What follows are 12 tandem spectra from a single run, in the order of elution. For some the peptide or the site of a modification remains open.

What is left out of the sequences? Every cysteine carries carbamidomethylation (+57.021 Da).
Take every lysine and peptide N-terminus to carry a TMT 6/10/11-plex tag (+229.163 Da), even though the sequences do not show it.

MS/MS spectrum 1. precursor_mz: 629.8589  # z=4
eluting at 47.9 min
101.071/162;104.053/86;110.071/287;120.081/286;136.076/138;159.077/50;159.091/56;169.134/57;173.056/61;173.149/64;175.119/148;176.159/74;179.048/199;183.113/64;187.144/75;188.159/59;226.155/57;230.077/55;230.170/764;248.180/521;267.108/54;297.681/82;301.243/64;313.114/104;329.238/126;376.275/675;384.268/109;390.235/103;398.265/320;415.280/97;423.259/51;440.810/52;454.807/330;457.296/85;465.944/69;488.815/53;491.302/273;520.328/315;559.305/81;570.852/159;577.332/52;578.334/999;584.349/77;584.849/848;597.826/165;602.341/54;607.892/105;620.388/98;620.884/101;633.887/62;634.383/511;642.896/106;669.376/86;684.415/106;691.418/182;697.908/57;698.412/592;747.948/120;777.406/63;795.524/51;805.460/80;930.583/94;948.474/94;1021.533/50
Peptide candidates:
- KAHLMEVQVN[Deamidated]GGTISDK picked at isotope +1	90%
Matched intensity: 63%
Marked peaks: 376.275 y(1) | 491.302 y(2) | 578.334 y(3) | 691.418 y(4) | 1021.533 y(8) | 795.524 b(3) | 398.265 b(3) 2+ | 454.807 b(4) 2+ | 520.328 b(5) 2+ | 584.849 b(6) 2+ | 390.235 b(6) 3+ | 634.383 b(7) 2+ | 423.259 b(7) 3+ | 698.412 b(8) 2+ | 465.944 b(8) 3+ | 747.948 b(9) 2+ | 805.460 b(10) 2+ | 159.077 internal-GT | 173.056 internal-N[Deamidated]G | 230.077 internal-N[Deamidated]GG | 101.071 Q immonium | 104.053 M immonium | 110.071 H immonium | 230.170 cleaved tag

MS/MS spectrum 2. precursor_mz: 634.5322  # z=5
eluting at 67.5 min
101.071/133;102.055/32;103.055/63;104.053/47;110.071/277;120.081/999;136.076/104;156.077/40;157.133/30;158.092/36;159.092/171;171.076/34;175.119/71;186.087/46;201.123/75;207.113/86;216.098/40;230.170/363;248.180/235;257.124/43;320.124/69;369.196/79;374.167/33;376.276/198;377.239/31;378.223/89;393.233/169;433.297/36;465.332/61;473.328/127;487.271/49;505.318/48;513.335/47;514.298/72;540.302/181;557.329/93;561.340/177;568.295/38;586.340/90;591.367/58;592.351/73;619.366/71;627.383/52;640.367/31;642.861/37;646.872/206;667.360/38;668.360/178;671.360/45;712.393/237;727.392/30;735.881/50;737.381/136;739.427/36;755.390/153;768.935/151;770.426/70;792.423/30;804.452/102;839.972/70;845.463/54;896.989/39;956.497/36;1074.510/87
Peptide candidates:
- YFQSFGDLSTNAAIMGNPKVAQHGR picked at isotope +1	65%
- YFQSFGDLSTN[Deamidated]AAIMGNPKVAQHGR	30%
Marked peaks, assuming the first: 175.119 y(1) | 369.196 y(3) | 568.295 y(5) | 667.360 y(6) | 561.340 y(8) 2+ | 646.872 y(10) 2+ | 712.393 y(11) 2+ | 768.935 y(12) 2+ | 804.452 y(13) 2+ | 839.972 y(14) 2+ | 896.989 y(15) 2+ | 393.233 b(1) | 540.302 b(2) | 668.360 b(3) | 755.390 b(4) | 1074.510 b(7) | 158.092 y(1)-NH3 | 737.381 b(4)-H2O | 640.367 a(3) | 186.087 internal-NA | 201.123 internal-LS | 216.098 internal-QS | 257.124 internal-NAA | 320.124 internal-FGD | 374.167 internal-STNA | 101.071 Q immonium | 104.053 M immonium | 110.071 H immonium | 120.081 F immonium | 136.076 Y immonium | 230.170 cleaved tag

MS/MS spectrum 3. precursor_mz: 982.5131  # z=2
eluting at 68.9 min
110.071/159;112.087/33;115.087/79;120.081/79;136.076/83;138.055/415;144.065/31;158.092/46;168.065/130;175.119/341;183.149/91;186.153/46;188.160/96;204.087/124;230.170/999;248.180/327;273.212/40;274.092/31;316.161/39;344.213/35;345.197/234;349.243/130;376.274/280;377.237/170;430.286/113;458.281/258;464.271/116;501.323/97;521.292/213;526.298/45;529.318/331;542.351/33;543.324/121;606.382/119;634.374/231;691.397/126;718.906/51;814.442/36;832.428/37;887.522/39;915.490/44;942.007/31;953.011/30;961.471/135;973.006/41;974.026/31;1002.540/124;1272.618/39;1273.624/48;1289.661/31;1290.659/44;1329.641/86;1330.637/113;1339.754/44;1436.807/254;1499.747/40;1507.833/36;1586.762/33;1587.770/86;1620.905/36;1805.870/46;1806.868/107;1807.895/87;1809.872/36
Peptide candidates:
- FSGIGPVDETGMPIASR picked at isotope +1	99%
Matched intensity: 49%
Marked peaks: 175.119 y(1) | 543.324 y(5) | 832.428 y(8) | 961.471 y(9) | 1272.618 y(12) | 1329.641 y(13) | 1499.747 y(15) | 1586.762 y(16) | 377.237 b(1) | 464.271 b(2) | 521.292 b(3) | 634.374 b(4) | 691.397 b(5) | 887.522 b(7) | 1002.540 b(8) | 1289.661 b(11) | 158.092 y(1)-NH3 | 316.161 y(3)-NH3 | 526.298 y(5)-NH3 | 349.243 a(1) | 606.382 a(4) | 973.006 precursor-H2O 2+ | 112.087 R-NH3 immonium | 120.081 F immonium | 230.170 cleaved tag | 1273.624 y(12) iso1 | 1290.659 b(11) iso1 | 1330.637 y(13) iso1 | 1587.770 y(16) iso1

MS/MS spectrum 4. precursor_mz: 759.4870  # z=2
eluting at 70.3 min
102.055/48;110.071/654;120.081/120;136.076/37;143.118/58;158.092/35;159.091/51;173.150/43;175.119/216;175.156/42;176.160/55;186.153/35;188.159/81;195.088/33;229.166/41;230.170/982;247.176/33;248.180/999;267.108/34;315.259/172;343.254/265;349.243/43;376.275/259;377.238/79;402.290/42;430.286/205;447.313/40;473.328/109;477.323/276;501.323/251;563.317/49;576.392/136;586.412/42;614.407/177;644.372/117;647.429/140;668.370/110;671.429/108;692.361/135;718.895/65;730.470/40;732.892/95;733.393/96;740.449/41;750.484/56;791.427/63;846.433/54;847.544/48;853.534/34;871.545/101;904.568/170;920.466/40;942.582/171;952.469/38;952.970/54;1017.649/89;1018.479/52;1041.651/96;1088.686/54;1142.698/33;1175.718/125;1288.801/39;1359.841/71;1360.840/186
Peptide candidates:
- LSALGSLAVTK	99%
Matched intensity: 51%
Marked peaks: 376.275 y(1) | 477.323 y(2) | 576.392 y(3) | 647.429 y(4) | 847.544 y(6) | 904.568 y(7) | 1017.649 y(8) | 1088.686 y(9) | 1175.718 y(10) | 343.254 b(1) | 430.286 b(2) | 501.323 b(3) | 614.407 b(4) | 671.429 b(5) | 871.545 b(7) | 942.582 b(8) | 1041.651 b(9) | 1142.698 b(10) | 740.449 b(6)-H2O | 853.534 b(7)-H2O | 315.259 a(1) | 402.290 a(2) | 473.328 a(3) | 586.412 a(4) | 750.484 precursor-H2O 2+ | 230.170 cleaved tag

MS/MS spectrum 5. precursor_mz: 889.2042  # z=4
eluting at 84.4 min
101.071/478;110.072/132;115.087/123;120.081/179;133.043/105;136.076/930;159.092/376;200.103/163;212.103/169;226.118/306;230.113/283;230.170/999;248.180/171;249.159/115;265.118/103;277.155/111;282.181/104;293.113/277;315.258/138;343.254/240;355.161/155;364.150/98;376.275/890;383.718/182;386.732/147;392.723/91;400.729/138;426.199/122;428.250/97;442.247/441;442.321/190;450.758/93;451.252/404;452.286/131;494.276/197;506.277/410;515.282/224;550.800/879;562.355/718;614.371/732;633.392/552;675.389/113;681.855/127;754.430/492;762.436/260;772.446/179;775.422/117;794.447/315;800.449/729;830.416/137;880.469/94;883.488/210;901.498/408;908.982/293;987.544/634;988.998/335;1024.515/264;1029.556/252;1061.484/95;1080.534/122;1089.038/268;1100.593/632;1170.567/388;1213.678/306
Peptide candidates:
- IVGDWTQALYEACGGDKNEPQEAWK picked at isotope +1	99%
Matched intensity: 73%
Marked peaks: 376.275 y(1) | 562.355 y(2) | 633.392 y(3) | 762.436 y(4) | 987.544 y(6) | 494.276 y(6) 2+ | 794.447 y(9) 2+ | 880.469 y(11) 2+ | 908.982 y(12) 2+ | 988.998 y(13) 2+ | 1024.515 y(14) 2+ | 1089.038 y(15) 2+ | 1170.567 y(16) 2+ | 343.254 b(1) | 442.321 b(2) | 614.371 b(4) | 800.449 b(5) | 901.498 b(6) | 1029.556 b(7) | 1100.593 b(8) | 1213.678 b(9) | 1080.534 y(15)-NH3 2+ | 883.488 b(6)-H2O | 315.258 a(1) | 200.103 internal-QA | 212.103 internal-TQ-H2O | 226.118 internal-PQ | 230.113 internal-TQ | 249.159 internal-LY-CO | 265.118 internal-YE-CO | 277.155 internal-LY | 293.113 internal-YE | 355.161 internal-EPQ | 364.150 internal-YEA | 426.199 internal-PQEA | 101.071 Q immonium | 133.043 C(cam) immonium | 136.076 Y immonium | 159.092 W immonium | 230.170 cleaved tag

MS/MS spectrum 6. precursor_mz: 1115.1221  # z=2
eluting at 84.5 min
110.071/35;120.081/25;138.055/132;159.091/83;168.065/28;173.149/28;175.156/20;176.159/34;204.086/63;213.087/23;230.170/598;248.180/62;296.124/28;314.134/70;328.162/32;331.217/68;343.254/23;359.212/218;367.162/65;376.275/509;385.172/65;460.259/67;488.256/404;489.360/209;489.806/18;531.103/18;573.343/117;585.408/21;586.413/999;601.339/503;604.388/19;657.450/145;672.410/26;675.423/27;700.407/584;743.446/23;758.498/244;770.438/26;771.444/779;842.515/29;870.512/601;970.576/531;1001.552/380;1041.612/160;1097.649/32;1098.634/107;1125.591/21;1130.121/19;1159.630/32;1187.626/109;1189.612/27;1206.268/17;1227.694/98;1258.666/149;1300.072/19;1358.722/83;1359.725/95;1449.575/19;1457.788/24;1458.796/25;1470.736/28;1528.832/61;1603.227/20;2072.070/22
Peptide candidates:
- EELVAVMWAPDTAPIK picked at isotope +1	99%
Matched intensity: 89%
Marked peaks: 376.275 y(1) | 489.360 y(2) | 586.413 y(3) | 657.450 y(4) | 758.498 y(5) | 970.576 y(7) | 1041.612 y(8) | 1227.694 y(9) | 1358.722 y(10) | 1457.788 y(11) | 1528.832 y(12) | 359.212 b(1) | 488.256 b(2) | 601.339 b(3) | 700.407 b(4) | 771.444 b(5) | 870.512 b(6) | 1001.552 b(7) | 1187.626 b(8) | 1258.666 b(9) | 1470.736 b(11) | 331.217 a(1) | 460.259 a(2) | 573.343 a(3) | 672.410 a(4) | 743.446 a(5) | 842.515 a(6) | 1159.630 a(8) | 213.087 internal-PD | 296.124 internal-PDT-H2O | 314.134 internal-PDT | 385.172 internal-APDT | 159.091 W immonium | 230.170 cleaved tag | 1359.725 y(10) iso1 | 1458.796 y(11) iso1

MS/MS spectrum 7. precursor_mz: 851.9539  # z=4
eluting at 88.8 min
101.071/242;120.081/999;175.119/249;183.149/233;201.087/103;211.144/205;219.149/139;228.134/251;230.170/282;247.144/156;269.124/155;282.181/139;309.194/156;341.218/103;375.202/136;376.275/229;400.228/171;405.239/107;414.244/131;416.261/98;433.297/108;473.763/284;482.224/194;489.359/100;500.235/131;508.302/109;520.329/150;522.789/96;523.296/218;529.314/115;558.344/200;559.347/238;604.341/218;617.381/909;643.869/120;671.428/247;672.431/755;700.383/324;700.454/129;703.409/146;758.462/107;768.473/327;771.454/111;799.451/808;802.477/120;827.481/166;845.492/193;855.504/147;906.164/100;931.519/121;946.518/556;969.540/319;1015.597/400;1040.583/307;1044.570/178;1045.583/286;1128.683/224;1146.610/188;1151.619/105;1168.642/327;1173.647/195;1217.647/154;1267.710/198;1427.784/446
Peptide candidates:
- VMVIPSLSDAEAASLFPN[Deamidated]GVTTEEVPSGK	75%
- VMVIPSLSDAEAASLFPNGVTTEEVPSGK picked at isotope +1	10%
Marked peaks, assuming the first: 376.275 y(1) | 433.297 y(2) | 520.329 y(3) | 617.381 y(4) | 309.194 y(4) 2+ | 845.492 y(6) | 559.347 b(3) | 672.431 b(4) | 827.481 y(6)-H2O | 414.244 y(6)-H2O 2+ | 500.235 internal-PSLSD | 120.081 F immonium | 230.170 cleaved tag

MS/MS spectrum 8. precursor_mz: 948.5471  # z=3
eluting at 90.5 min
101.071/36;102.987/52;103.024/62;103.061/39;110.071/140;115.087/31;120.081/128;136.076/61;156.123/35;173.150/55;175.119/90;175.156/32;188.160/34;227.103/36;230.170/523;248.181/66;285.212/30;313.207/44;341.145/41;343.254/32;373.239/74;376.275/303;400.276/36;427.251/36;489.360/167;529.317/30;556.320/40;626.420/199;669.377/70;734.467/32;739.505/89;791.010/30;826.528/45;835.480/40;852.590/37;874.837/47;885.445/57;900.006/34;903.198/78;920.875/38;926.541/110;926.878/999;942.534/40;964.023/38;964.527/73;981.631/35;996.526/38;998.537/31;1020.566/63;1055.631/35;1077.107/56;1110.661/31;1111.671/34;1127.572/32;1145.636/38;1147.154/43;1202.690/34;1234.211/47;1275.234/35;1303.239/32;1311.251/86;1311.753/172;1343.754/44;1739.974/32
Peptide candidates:
- M[Oxidation]NLESEIEALKEELIHLK picked at isotope +1	90%
- M[Oxidation]N[Deamidated]LESEIEALKEELIHLK	5%
Matched intensity: 57%
Marked peaks, assuming the first: 376.275 y(1) | 489.360 y(2) | 626.420 y(3) | 739.505 y(4) | 852.590 y(5) | 981.631 y(6) | 1110.661 y(7) | 734.467 y(8) 2+ | 791.010 y(9) 2+ | 826.528 y(10) 2+ | 1055.631 y(14) 2+ | 427.251 b(2)-CH4SO | 669.377 b(4)-CH4SO | 885.445 b(6)-CH4SO | 998.537 b(7)-CH4SO | 1127.572 b(8)-CH4SO | 926.878 precursor-CH4SO 3+ | 942.534 precursor-NH3 3+ | 110.071 H immonium | 230.170 cleaved tag | 1111.671 y(7) iso1

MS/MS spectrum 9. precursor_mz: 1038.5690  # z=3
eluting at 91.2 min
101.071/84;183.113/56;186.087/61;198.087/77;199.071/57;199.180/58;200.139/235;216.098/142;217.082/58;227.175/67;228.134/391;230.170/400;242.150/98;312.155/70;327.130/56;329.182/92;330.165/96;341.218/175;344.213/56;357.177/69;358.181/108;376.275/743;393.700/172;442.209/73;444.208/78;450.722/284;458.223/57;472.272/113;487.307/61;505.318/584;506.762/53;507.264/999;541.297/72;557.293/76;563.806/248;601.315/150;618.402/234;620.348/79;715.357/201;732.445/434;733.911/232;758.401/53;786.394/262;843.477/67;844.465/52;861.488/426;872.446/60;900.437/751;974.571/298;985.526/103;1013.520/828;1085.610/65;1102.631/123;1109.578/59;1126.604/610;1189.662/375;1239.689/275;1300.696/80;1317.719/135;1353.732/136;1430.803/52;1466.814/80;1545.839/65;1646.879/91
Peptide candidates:
- NQENANLILNITDLQSQLENLEK picked at isotope +1	99%
Matched intensity: 80%
Marked peaks: 376.275 y(1) | 505.318 y(2) | 618.402 y(3) | 732.445 y(4) | 861.488 y(5) | 974.571 y(6) | 1102.631 y(7) | 1189.662 y(8) | 1317.719 y(9) | 1430.803 y(10) | 1545.839 y(11) | 1646.879 y(12) | 344.213 b(1) | 472.272 b(2) | 601.315 b(3) | 715.357 b(4) | 786.394 b(5) | 900.437 b(6) | 1013.520 b(7) | 1126.604 b(8) | 1239.689 b(9) | 1353.732 b(10) | 1466.814 b(11) | 487.307 y(2)-H2O | 843.477 y(5)-H2O | 844.465 y(5)-NH3 | 1085.610 y(7)-NH3 | 1300.696 y(9)-NH3 | 985.526 y(15)-NH3 2+ | 1109.578 b(8)-NH3 | 758.401 a(5) | 872.446 a(6) | 186.087 internal-NA | 198.087 internal-QS-H2O | 199.071 internal-TD-H2O | 199.180 internal-LI-CO | 200.139 internal-NL-CO | 216.098 internal-QS | 217.082 internal-TD | 227.175 internal-LI | 228.134 internal-NL | 242.150 internal-LQ | 312.155 internal-ITD-H2O | 329.182 internal-NIT | 330.165 internal-ITD | 341.218 internal-NLI | 357.177 internal-DLQ | 444.208 internal-NITD | 458.223 internal-TDLQ | 101.071 Q immonium | 230.170 cleaved tag

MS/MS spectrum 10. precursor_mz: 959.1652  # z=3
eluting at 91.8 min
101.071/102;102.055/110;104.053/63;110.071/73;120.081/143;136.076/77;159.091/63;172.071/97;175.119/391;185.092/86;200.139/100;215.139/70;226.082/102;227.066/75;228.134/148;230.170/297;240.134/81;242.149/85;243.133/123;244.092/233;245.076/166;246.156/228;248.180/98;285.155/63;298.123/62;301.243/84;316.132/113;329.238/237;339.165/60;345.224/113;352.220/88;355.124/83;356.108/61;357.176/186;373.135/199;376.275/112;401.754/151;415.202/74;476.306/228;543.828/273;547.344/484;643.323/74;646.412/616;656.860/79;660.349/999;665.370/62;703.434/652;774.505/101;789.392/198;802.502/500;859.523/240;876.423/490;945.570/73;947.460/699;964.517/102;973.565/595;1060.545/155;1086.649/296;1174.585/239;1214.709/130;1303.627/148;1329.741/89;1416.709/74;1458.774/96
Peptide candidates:
- VFAVGVGNIQN[Deamidated]ELENLASEPSMVAR picked at isotope +1	90%
Matched intensity: 88%
Marked peaks: 175.119 y(1) | 246.156 y(2) | 345.224 y(3) | 660.349 y(6) | 789.392 y(7) | 876.423 y(8) | 947.460 y(9) | 1060.545 y(10) | 1174.585 y(11) | 1303.627 y(12) | 1416.709 y(13) | 329.238 b(1) | 476.306 b(2) | 547.344 b(3) | 646.412 b(4) | 703.434 b(5) | 802.502 b(6) | 859.523 b(7) | 973.565 b(8) | 1086.649 b(9) | 1214.709 b(10) | 1329.741 b(11) | 1458.774 b(12) | 643.323 y(6)-NH3 | 301.243 a(1) | 774.505 a(6) | 945.570 a(8) | 172.071 internal-GN | 185.092 internal-PS | 200.139 internal-NI-CO | 215.139 internal-EL-CO | 227.066 internal-N[Deamidated]E-H2O | 228.134 internal-NI | 242.149 internal-IQ | 243.133 internal-EL | 244.092 internal-QN[Deamidated] | 245.076 internal-N[Deamidated]E | 285.155 internal-GNI | 298.123 internal-PSM-H2O | 316.132 internal-PSM | 355.124 internal-QN[Deamidated]E-H2O | 357.176 internal-IQN[Deamidated] | 373.135 internal-QN[Deamidated]E | 415.202 internal-PSMV | 101.071 Q immonium | 102.055 E immonium | 104.053 M immonium | 120.081 F immonium | 230.170 cleaved tag

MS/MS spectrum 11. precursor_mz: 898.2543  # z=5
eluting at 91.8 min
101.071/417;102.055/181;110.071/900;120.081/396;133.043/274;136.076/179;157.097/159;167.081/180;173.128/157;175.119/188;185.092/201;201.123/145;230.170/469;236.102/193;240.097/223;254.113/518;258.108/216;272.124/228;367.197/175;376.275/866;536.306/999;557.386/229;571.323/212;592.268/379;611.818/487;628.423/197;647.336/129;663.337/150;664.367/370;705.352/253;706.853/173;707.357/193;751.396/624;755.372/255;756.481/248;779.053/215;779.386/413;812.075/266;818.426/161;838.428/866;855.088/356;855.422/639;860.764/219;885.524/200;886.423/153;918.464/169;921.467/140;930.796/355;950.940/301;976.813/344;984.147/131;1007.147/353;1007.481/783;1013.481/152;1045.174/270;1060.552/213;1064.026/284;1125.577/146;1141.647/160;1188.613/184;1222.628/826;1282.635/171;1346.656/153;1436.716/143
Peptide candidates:
- QLESMLEQHSTEEEIIHAVEQVCSILPSSLSSQCK picked at isotope +2	90%
- QLESMLEQHSTEEEIIHAVEQ[Deamidated]VCSILPSSLSSQCK picked at isotope +1	5%
Matched intensity: 75%
Marked peaks, assuming the first: 376.275 y(1) | 536.306 y(2) | 664.367 y(3) | 751.396 y(4) | 838.428 y(5) | 1125.577 y(8) | 1222.628 y(9) | 611.818 y(9) 2+ | 818.426 b(5) | 1060.552 b(7) | 1188.613 b(8) | 663.337 b(9) 2+ | 706.853 b(10) 2+ | 886.423 b(13) 2+ | 950.940 b(14) 2+ | 1007.481 b(15) 2+ | 1064.026 b(16) 2+ | 755.372 b(17) 3+ | 779.053 b(18) 3+ | 812.075 b(19) 3+ | 855.088 b(20) 3+ | 930.796 b(22) 3+ | 984.147 b(23) 3+ | 647.336 y(3)-NH3 | 367.197 y(4)-H2O 2+ | 157.097 internal-PS-CO | 167.081 internal-PS-H2O | 173.128 internal-SI-CO | 185.092 internal-PS | 201.123 internal-SI | 240.097 internal-EQ-H2O | 254.113 internal-PSS-H2O | 258.108 internal-EQ | 272.124 internal-PSS | 101.071 Q immonium | 102.055 E immonium | 110.071 H immonium | 133.043 C(cam) immonium | 230.170 cleaved tag | 707.357 b(10) 2+ iso1 | 779.386 b(18) 3+ iso1 | 855.422 b(20) 3+ iso1

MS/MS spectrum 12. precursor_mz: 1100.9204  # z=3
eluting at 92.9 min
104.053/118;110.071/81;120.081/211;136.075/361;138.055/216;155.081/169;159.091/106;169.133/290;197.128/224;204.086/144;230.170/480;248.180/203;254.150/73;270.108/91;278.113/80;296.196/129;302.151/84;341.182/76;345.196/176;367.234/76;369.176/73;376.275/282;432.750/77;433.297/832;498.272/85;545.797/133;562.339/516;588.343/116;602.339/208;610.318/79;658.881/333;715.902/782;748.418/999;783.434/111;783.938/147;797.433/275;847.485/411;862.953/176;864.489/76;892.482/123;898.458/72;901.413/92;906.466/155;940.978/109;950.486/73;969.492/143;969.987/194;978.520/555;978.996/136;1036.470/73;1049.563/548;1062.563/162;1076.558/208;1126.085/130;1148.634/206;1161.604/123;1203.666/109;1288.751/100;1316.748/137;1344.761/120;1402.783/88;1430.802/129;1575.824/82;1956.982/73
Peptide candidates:
- DRPFFPTLINYMSSGPVVAMVWEGK picked at isotope +1	99%
Matched intensity: 84%
Marked peaks: 376.275 y(1) | 433.297 y(2) | 562.339 y(3) | 748.418 y(4) | 847.485 y(5) | 978.520 y(6) | 1049.563 y(7) | 1148.634 y(8) | 1344.761 y(10) | 1575.824 y(13) | 345.196 b(1) | 892.482 b(5) | 545.797 b(7) 2+ | 1203.666 b(8) | 602.339 b(8) 2+ | 1316.748 b(9) | 658.881 b(9) 2+ | 1430.802 b(10) | 715.902 b(10) 2+ | 797.433 b(11) 2+ | 862.953 b(12) 2+ | 906.466 b(13) 2+ | 1076.558 b(17) 2+ | 1126.085 b(18) 2+ | 1161.604 b(19) 2+ | 940.978 b(14)-H2O 2+ | 969.492 b(15)-H2O 2+ | 969.987 b(15)-NH3 2+ | 864.489 a(5) | 1288.751 a(9) | 155.081 internal-GP | 169.133 internal-PV-CO | 197.128 internal-PV | 254.150 internal-GPV | 278.113 internal-NY | 296.196 internal-PVV | 302.151 internal-VAM | 341.182 internal-SGPV | 367.234 internal-PVVA | 498.272 internal-PVVAM | 104.053 M immonium | 120.081 F immonium | 136.075 Y immonium | 159.091 W immonium | 230.170 cleaved tag

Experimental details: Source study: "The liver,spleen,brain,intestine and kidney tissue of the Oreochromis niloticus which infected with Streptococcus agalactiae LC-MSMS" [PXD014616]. The sample material stems from Oreochromis niloticus niloticus. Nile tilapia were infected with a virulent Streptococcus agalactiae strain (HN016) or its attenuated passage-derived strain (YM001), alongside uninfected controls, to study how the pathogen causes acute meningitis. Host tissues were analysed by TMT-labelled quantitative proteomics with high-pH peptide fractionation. Recorded for this sample: fraction: 10. Enzyme used for proteolysis: trypsin. The spectra come from Q Exactive, and fragmentation was by HCD.